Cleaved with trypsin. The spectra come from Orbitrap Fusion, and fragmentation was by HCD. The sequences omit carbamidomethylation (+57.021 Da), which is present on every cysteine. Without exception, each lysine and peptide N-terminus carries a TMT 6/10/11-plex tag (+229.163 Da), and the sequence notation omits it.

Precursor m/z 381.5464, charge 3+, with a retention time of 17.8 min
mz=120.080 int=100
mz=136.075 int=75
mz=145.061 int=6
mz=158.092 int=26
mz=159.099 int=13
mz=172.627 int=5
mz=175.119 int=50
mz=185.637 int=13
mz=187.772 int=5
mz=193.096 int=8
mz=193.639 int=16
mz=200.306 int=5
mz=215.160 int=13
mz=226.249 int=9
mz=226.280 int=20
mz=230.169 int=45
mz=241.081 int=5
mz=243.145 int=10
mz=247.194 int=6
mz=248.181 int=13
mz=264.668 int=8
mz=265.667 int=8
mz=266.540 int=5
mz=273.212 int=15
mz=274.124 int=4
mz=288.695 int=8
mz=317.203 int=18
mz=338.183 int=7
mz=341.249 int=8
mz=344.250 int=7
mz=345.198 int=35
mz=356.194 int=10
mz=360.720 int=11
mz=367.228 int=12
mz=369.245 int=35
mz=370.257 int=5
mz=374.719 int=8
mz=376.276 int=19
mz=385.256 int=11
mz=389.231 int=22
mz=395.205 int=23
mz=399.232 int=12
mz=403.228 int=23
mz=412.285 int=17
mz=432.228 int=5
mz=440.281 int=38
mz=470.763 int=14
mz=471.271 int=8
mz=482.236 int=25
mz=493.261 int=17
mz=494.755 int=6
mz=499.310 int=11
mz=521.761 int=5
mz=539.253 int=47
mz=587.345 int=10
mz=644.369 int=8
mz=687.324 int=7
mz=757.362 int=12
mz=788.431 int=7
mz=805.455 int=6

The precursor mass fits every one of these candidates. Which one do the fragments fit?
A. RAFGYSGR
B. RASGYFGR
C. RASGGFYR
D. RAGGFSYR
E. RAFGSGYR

E (RAFGSGYR). Matched ions (b and y): 5 for A, 3 for B, 6 for C, 6 for D and 10 for E.

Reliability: firm, 99%
Interpreted peaks: y1 at 175.119 | y2 at 338.183 | y3 at 395.205 | y4 at 482.236 | y5 at 539.253 | y7 at 757.362 | b1^2 at 193.639 | b5^2 at 374.719 | b6 at 805.455 | b6^2 at 403.228 | y1-17 at 158.092 | b2-17 at 440.281 | b3-17 at 587.345 | b4-17 at 644.369 | b6-17 at 788.431 | internal GS at 145.061 | immonium F at 120.080 | immonium Y at 136.075 | cleaved tag at 230.169